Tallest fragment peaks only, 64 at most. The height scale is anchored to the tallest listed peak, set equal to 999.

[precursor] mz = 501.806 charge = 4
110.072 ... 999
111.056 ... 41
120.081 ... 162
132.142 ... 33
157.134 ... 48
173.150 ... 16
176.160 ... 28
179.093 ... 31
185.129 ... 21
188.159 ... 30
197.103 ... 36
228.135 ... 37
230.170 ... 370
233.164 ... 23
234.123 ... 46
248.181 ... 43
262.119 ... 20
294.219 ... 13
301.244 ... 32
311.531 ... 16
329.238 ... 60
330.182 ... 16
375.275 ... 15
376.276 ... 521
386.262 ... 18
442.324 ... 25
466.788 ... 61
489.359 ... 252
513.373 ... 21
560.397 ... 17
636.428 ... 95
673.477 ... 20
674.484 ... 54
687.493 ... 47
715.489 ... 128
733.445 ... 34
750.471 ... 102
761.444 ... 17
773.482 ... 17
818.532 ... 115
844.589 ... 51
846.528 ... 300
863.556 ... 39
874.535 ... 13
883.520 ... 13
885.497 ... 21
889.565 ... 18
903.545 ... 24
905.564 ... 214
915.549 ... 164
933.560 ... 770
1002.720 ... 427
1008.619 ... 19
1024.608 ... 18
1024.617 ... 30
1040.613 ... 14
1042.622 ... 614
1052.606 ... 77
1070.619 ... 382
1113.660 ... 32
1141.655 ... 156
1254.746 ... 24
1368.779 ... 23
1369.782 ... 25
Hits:
1. [TMT6plex]-K[TMT6plex]GAMSHALNFIK[TMT6plex] [0.99]
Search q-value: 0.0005 | Precursor neutral mass: 2003.195 Da
What each peak is: 110.072 (immonium H), 120.081 (immonium F), 157.134 (int(AL-CO)), 185.129 (int(AL)), 228.135 (int(LN)), 230.170 (tag ion), 234.123 (int(NF-CO)), 262.119 (int(NF)), 294.219 (b_1^2+), 376.276 (y_1), 489.359 (y_2), 636.428 (y_3), 687.493 (a_3), 715.489 (b_3), 733.445 (y_4-NH3), 750.471 (y_4), 818.532 (a_4), 846.528 (b_4), 863.556 (y_5), 905.564 (a_5), 915.549 (b_5-H2O), 933.560 (b_5), 1042.622 (a_6), 1052.606 (b_6-H2O), 1070.619 (b_6), 1113.660 (a_7), 1141.655 (b_7), 1254.746 (b_8), 1368.779 (b_9), 1369.782 (b_9 isotope)

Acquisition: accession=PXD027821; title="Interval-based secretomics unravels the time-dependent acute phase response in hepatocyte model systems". Organism(s): Homo sapiens. The digesting enzyme was trypsin. Data were collected on Q Exactive.